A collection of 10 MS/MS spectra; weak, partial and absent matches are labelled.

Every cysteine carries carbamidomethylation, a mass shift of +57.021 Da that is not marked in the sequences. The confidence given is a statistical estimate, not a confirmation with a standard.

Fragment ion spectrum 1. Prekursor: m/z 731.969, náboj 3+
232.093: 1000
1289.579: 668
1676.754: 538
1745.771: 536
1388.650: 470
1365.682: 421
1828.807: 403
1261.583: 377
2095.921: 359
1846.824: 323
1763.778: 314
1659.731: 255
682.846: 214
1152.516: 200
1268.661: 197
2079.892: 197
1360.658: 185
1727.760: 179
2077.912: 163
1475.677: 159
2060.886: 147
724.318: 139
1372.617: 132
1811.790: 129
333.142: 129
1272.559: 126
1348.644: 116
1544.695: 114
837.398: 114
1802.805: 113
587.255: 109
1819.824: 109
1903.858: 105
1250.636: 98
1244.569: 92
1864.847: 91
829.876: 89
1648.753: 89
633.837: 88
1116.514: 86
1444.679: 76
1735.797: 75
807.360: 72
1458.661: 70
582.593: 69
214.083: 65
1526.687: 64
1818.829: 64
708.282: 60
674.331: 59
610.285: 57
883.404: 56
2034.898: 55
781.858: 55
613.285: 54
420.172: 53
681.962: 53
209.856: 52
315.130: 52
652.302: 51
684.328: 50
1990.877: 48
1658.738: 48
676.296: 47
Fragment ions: 587.255 b5; 724.318 b6; 837.398 b7; 1152.516 b10; 1289.579 b11; 1388.650 b12; 1475.677 b13; 781.858 b14++; 1676.754 b15; 1763.778 b16; 1864.847 b17; 232.093 y3-H3PO4; 333.142 y4-H3PO4; 420.172 y5-H3PO4; 708.282 y8-H3PO4; 1372.617 y14-H3PO4; 1272.559 b11-NH3; 1458.661 b13-NH3; 1544.695 b14-H2O; 1658.738 b15-H2O; 1659.731 b15-NH3; 829.876 b15-H2O++; 1745.771 b16-H2O; 1846.824 b17-H2O; 1903.858 b18-H2O; 1990.877 b19-H3PO4; 1261.583 a11; 1360.658 a12; 1648.753 a15; 1735.797 a16
Shortlist:
1. TSFNHHINSNHVSSNSTGS[+79.9663]S (prob. 0.75)
2. TSFNHHINSNHVSSNSTGSS[+79.9663] (prob. 0.15)
Same sequence; the site is what is uncertain.
Protein: G protein-coupled receptor kinase 5 (GRK5, P34947)
Residues: 571-590

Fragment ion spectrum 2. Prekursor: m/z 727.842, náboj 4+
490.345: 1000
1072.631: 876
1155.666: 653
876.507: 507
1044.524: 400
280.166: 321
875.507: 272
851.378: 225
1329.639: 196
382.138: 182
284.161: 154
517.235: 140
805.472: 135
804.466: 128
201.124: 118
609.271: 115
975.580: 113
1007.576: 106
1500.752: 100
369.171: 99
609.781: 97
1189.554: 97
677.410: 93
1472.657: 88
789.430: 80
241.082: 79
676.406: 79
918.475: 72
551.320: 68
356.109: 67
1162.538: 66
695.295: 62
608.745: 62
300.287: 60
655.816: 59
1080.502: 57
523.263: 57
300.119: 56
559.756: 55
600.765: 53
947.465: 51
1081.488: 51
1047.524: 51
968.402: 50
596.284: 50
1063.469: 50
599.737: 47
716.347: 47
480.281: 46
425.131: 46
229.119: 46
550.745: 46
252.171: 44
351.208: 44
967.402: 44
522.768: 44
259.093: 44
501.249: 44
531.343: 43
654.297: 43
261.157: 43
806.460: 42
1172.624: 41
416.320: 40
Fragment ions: 261.157 y2; 947.465 y8; 1044.524 y9; 522.768 y9++; 1172.624 y10; 517.235 b5; 654.297 b6; 789.430 y14-NH3++; 369.171 b7-H3PO4++; 851.378 b8-H3PO4; 608.745 b11-H3PO4++
Shortlist:
1. RTGSDHT[+79.9663]NPTS[+79.9663]PLLVKPSDLLEENK (prob. 0.75)
2. RTGSDHT[+79.9663]NPT[+79.9663]SPLLVKPSDLLEENK (prob. 0.15)
Same sequence; the site is what is uncertain.
Protein: RalBP1-associated Eps domain-containing protein 1 (REPS1, Q96D71)
Residues: 472-496

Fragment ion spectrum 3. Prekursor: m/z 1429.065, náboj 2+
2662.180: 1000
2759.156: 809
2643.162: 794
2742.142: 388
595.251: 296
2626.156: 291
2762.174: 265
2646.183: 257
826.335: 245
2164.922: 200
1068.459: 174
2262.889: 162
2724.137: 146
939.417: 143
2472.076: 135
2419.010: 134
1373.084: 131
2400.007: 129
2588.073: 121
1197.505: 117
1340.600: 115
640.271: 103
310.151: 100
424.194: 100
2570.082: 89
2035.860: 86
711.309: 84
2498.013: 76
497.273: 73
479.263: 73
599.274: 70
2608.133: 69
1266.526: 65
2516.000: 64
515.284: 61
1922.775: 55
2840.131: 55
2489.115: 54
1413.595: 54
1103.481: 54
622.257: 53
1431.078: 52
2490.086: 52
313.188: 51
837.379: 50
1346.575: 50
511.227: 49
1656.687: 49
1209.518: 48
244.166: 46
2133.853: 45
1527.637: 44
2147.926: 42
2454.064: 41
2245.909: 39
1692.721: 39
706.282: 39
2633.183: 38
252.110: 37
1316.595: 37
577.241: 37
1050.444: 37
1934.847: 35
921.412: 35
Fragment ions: 244.166 y2; 595.251 y5; 837.379 y7; 1103.481 y9; 1346.575 y11; 310.151 b3; 424.194 b4; 511.227 b5; 640.271 b6; 711.309 b7; 826.335 b8; 939.417 b9; 1068.459 b10; 1197.505 b11; 2133.853 b18; 2262.889 b19; 313.188 y3-H3PO4; 497.273 y5-H3PO4; 577.241 y5-H2O; 706.282 y6-H2O; 622.257 b6-H2O; 921.412 b9-H2O; 1050.444 b10-H2O; 1266.526 b12-H3PO4; 1413.595 b13-H3PO4; 1527.637 b14-H3PO4; 1656.687 b15-H3PO4; 1922.775 b17-H3PO4; 2035.860 b18-H3PO4; 2164.922 b19-H3PO4; 2516.000 b22-H3PO4
Shortlist:
1. TAHNSEADLEES[+79.9663]FNEHELEPSS[+79.9663]PK (prob. 0.85)
2. TAHNSEADLEES[+79.9663]FNEHELEPS[+79.9663]SPK (prob. 0.15)
Same sequence; the site is what is uncertain.
Molecular formula: C113H171N31O52P2
Protein: PHD finger protein 6 (PHF6, Q8IWS0)
Residues: 134-157

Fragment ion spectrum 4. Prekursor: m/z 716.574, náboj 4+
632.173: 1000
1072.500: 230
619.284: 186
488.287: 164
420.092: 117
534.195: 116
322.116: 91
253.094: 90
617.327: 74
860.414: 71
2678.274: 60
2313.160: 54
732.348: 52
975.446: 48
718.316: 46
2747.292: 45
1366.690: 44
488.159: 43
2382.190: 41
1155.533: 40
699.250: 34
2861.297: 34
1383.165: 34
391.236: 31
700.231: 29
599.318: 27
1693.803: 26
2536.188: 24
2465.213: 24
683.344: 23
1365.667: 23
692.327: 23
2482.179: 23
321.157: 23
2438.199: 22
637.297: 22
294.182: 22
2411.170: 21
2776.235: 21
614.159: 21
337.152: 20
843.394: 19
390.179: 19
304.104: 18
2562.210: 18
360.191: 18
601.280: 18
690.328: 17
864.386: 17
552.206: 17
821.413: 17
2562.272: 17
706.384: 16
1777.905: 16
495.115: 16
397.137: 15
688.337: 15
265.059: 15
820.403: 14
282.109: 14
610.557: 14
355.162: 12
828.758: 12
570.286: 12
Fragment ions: 294.182 y2; 391.236 y3; 488.287 y4; 617.327 y5; 732.348 y6; 860.414 y7; 975.446 y8; 1072.500 y9; 2411.170 y20; 265.059 b2; 599.318 y5-H2O; 843.394 y7-NH3; 1155.533 y10-H3PO4; 1365.667 y12-H3PO4; 683.344 y12-H3PO4++; 1777.905 y15-H3PO4; 2313.160 y20-H3PO4; 2678.274 y23-H2O; 355.162 b4-H3PO4; 1693.803 b15-H3PO4
Shortlist:
1. S[+79.9663]PTSPSHLTHFKPLT[+79.9663]PDQDEPPFK (prob. 0.85)
2. SPTS[+79.9663]PSHLTHFKPLT[+79.9663]PDQDEPPFK (prob. 0.10)
Same sequence; the site is what is uncertain.
Molecular formula: C123H185N31O44P2
Protein: 1-phosphatidylinositol 3-phosphate 5-kinase (PIKFYVE, Q9Y2I7)
Residues: 20-43

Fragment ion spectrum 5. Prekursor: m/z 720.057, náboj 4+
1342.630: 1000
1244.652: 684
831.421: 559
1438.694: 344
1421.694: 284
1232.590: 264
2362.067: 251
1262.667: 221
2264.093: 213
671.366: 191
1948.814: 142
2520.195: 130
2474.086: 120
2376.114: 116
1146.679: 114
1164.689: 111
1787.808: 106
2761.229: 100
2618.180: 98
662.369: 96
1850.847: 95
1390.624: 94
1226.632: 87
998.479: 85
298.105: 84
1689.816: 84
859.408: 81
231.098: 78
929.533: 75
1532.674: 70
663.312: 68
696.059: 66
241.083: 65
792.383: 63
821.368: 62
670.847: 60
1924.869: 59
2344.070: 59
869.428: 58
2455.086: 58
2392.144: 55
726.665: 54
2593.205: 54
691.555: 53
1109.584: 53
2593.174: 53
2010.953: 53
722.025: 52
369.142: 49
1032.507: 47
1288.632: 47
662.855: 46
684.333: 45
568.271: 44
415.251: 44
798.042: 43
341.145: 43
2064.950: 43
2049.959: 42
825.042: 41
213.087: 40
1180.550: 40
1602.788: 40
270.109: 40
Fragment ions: 831.421 y9; 1787.808 y17; 1924.869 y18; 1602.788 y16-H3PO4; 1689.816 y17-H3PO4; 2010.953 y20-H3PO4; 2593.174 y25-H3PO4; 270.109 b3-H2O; 1948.814 b18-H3PO4
Shortlist:
1. ADTEGKS[+79.9663]PSHSSSNRPFT[+79.9663]PPTSTGGSK (prob. 0.15)
2. ADTEGKS[+79.9663]PSHS[+79.9663]SSNRPFTPPTSTGGSK (prob. 0.10)
3. ADTEGKS[+79.9663]PSHSS[+79.9663]SNRPFTPPTSTGGSK (prob. 0.10)
4. ADTEGKS[+79.9663]PSHSSS[+79.9663]NRPFTPPTSTGGSK (prob. 0.10)
5. none of these (prob. 0.55)
Same sequence; the site is what is uncertain.

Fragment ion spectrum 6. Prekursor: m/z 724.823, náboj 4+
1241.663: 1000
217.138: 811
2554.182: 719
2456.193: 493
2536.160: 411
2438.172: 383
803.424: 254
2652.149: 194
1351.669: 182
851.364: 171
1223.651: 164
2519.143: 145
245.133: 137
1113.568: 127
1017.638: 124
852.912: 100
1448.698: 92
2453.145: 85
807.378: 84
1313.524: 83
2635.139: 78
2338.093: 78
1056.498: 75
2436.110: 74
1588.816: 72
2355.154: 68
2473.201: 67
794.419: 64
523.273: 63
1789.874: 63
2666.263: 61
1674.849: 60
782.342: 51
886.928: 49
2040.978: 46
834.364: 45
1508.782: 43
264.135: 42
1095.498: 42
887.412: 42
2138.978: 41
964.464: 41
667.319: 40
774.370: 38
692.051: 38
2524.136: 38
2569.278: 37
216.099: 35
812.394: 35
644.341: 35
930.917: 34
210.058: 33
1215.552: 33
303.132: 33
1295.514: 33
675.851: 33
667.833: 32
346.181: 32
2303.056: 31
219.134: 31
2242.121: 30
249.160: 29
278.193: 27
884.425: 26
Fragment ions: 523.273 y5; 1241.663 y11; 2652.149 y23; 245.133 b2; 346.181 b3; 1223.651 y11-H2O; 1508.782 y14-H3PO4; 803.424 y15-H3PO4++; 886.928 y16-H3PO4++; 2138.978 y19-H3PO4; 2453.145 y22-H3PO4; 2554.182 y23-H3PO4; 2635.139 y23-NH3; 1095.498 b10-H3PO4; 217.138 a2; 216.099 int(TN); 303.132 int(TNS)
Shortlist:
1. MITNSLNHDS[+79.9663]PPST[+79.9663]PPRRPDTSTSK (prob. 0.60)
2. MITNSLNHDS[+79.9663]PPS[+79.9663]TPPRRPDTSTSK (prob. 0.25)
3. none of these (prob. 0.15)
Same sequence; the site is what is uncertain.
Protein: Uncharacterized protein C19orf47 (C19orf47, Q8N9M1)
Residues: 142-166

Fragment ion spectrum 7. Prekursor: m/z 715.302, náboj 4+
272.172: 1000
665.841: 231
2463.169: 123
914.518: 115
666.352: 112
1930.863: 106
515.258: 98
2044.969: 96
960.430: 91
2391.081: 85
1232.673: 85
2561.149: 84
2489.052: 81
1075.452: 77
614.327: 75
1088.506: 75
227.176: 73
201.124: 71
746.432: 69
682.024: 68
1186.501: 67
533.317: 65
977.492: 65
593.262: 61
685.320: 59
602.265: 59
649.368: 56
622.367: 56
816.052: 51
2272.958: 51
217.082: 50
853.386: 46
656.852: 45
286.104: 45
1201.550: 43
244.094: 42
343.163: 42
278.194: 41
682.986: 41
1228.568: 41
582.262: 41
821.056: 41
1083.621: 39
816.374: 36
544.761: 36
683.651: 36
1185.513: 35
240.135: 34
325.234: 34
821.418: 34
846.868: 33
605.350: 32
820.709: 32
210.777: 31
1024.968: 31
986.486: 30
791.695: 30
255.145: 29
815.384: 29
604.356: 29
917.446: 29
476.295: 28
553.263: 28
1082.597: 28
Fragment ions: 272.172 y2; 515.258 y5; 614.327 y6; 217.082 b2; 255.145 y2-NH3; 286.104 b3-H3PO4; 2489.052 b23-H3PO4; 244.094 int(GAD); 343.163 int(VGAD)
Shortlist:
1. SES[+79.9663]GTDLREHS[+79.9663]PSESEKEVVGADPR (prob. 0.20)
2. SESGTDLREHS[+79.9663]PSES[+79.9663]EKEVVGADPR (prob. 0.10)
3. SESGTDLREHS[+79.9663]PS[+79.9663]ESEKEVVGADPR (prob. 0.10)
4. none of these (prob. 0.60)
Same sequence; the site is what is uncertain.

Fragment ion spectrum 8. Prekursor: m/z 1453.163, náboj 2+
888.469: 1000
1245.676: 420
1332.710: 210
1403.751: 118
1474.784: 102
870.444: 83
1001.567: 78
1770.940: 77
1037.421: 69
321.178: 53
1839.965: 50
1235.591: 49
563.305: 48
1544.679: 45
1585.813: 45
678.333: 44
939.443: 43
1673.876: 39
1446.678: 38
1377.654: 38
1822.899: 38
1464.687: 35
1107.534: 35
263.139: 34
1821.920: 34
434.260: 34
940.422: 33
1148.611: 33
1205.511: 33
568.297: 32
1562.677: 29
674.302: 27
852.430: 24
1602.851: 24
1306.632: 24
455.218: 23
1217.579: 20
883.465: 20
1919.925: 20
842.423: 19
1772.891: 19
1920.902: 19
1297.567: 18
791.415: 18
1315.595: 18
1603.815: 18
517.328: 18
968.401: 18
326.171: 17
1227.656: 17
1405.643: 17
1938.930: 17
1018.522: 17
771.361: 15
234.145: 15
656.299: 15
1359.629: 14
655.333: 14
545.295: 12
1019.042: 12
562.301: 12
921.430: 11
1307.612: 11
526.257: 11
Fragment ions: 234.145 y2; 321.178 y3; 434.260 y4; 563.305 y5; 678.333 y6; 791.415 y7; 888.469 y8; 1245.676 y11; 1332.710 y12; 1403.751 y13; 1474.784 y14; 1602.851 y15; 1673.876 y16; 1770.940 y17; 968.401 b9; 545.295 y5-H2O; 1227.656 y11-H2O; 1585.813 y15-NH3; 1839.965 y18-H3PO4; 1919.925 y18-H2O; 1920.902 y18-NH3; 674.302 b7-H3PO4; 771.361 b8-H3PO4; 1037.421 b10-H3PO4; 1205.511 b12-H3PO4; 1562.677 b16-H3PO4; 326.171 int(PLD); 455.218 int(PLDE); 568.297 int(PLDEL); 655.333 int(PLDELS)
Shortlist:
1. VSTTTDS[+79.9663]PVS[+79.9663]PAQAASPFIPLDELSSK (prob. 0.40)
2. VS[+79.9663]TTTDSPVS[+79.9663]PAQAASPFIPLDELSSK (prob. 0.25)
3. VST[+79.9663]TTDSPVS[+79.9663]PAQAASPFIPLDELSSK (prob. 0.10)
4. VSTT[+79.9663]TDSPVS[+79.9663]PAQAASPFIPLDELSSK (prob. 0.10)
5. none of these (prob. 0.15)
Same sequence; the site is what is uncertain.
Protein: PPP2R1A-PPP2R2A-interacting phosphatase regulator 1 (PABIR1, Q96E09)
Residues: 261-287

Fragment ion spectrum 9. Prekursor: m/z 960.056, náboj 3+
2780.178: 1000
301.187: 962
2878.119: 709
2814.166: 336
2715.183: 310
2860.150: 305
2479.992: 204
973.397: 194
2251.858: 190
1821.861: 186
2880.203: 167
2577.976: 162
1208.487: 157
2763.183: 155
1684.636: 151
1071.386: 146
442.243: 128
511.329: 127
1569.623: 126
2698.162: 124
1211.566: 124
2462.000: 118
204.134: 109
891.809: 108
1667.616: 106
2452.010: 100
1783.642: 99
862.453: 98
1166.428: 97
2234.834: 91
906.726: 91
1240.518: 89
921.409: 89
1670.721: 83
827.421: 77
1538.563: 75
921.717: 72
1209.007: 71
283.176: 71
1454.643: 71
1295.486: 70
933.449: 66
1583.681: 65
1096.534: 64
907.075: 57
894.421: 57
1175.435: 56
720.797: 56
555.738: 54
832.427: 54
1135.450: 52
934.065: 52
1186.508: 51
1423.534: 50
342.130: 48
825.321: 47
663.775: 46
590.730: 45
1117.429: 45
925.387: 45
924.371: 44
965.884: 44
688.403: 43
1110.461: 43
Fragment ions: 204.134 y2; 301.187 y3; 511.329 y5; 832.427 y8; 1096.534 y10; 1211.566 y11; 1454.643 y13; 1583.681 y14; 1670.721 y15; 1135.450 y20++; 442.243 b4; 825.321 b7; 1071.386 b9; 1295.486 b11; 1538.563 b13; 1667.616 b14; 891.809 b15++; 2577.976 b22; 283.176 y3-H2O; 973.397 b9-H3PO4; 1110.461 b10-H3PO4; 555.738 b10-H3PO4++; 663.775 b12-H3PO4++; 720.797 b13-H3PO4++; 1569.623 b14-H3PO4; 1684.636 b15-H3PO4; 924.371 b16-H3PO4++; 1175.435 b20-H2O++; 2479.992 b22-H3PO4; 1240.518 b22-H3PO4++
Shortlist:
1. GRLDS[+79.9663]SEMDHSENEDYTM[+15.9949]SSPLPGK (prob. 0.60)
2. GRLDSS[+79.9663]EMDHSENEDYTM[+15.9949]SSPLPGK (prob. 0.40)
Same sequence; the site is what is uncertain.
Protein: Sister chromatid cohesion protein PDS5 homolog B (PDS5B, Q9NTI5)
Residues: 1172-1196

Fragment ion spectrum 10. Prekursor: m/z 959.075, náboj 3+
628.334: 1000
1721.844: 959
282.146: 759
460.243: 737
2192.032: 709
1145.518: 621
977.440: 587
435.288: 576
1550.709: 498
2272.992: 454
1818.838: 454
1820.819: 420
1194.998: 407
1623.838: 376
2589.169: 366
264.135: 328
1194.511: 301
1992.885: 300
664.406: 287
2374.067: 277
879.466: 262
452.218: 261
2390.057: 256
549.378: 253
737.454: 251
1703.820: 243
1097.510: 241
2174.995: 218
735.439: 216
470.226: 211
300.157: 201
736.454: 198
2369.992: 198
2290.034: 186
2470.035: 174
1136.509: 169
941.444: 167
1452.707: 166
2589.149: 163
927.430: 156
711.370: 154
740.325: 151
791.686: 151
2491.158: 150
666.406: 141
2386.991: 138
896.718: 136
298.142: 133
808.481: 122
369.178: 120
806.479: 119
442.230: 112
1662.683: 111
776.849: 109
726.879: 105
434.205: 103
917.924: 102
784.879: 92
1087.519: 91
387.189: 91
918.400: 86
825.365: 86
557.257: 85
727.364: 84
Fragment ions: 460.243 y4; 628.334 y6; 977.440 y9; 1550.709 y14; 1194.511 y22++; 387.189 b4; 442.230 y4-H2O; 711.370 y7-H3PO4; 879.466 y9-H3PO4; 1087.519 y10-H2O; 1452.707 y14-H3PO4; 1992.885 y19-H3PO4; 2290.034 y22-H3PO4; 2369.992 y22-H2O; 1145.518 y22-H3PO4++; 2589.149 y25-H3PO4; 369.178 b4-H2O; 470.226 b5-H2O; 282.146 int(PTT-H2O); 298.142 int(PEA); 300.157 int(PTT); 557.257 int(PEASAT)
Shortlist:
1. TSPTTPEASATNS[+79.9663]PCTSKPAT[+79.9663]PAPSEK (prob. 0.70)
2. TSPTTPEASAT[+79.9663]NSPCTSKPAT[+79.9663]PAPSEK (prob. 0.10)
3. TSPTTPEAS[+79.9663]ATNSPCTSKPAT[+79.9663]PAPSEK (prob. 0.10)
Same sequence; the site is what is uncertain.
Protein: Chromodomain-helicase-DNA-binding protein 3 (CHD3, Q12873)
Residues: 1537-1563

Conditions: The biological source of the sample is Homo sapiens. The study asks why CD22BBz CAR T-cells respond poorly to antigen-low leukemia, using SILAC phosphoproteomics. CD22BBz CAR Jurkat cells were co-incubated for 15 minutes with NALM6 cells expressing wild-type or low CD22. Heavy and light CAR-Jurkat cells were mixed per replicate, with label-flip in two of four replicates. The protease here was trypsin. Recorded on Q Exactive HF-X. Multiply charged fragments may be listed at their singly charged m/z, since the data were charge-deconvoluted.